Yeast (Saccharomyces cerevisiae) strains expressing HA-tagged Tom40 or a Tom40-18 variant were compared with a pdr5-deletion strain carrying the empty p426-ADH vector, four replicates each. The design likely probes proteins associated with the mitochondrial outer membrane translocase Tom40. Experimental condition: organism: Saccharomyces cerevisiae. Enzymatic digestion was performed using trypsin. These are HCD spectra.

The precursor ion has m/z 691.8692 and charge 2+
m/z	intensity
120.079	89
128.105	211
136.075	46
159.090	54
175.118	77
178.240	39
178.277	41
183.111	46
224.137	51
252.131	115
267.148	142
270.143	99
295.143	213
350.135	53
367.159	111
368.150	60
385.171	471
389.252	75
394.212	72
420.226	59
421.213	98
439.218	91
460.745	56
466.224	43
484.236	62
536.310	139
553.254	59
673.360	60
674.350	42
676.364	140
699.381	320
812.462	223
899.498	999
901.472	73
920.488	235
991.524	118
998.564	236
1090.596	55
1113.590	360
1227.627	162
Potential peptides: {"[Acetyl]-LNDVSLYFLTR": 0.80}
Neutral mass: 1381.724 Da
Peak assignments: 120.08 (Imm-F); 128.11 (a1); 136.08 (Imm-Y); 175.12 (y1); 252.13 (b2-H2O); 270.14 (b2); 367.16 (b3-H2O); 368.15 (b3-NH3); 385.17 (b3); 389.25 (y3); 466.22 (b4-H2O); 484.24 (b4); 536.31 (y4); 553.25 (b5-H2O); 699.38 (y5); 812.46 (y6); 899.50 (y7); 998.56 (y8); 1113.59 (y9); 1227.63 (y10)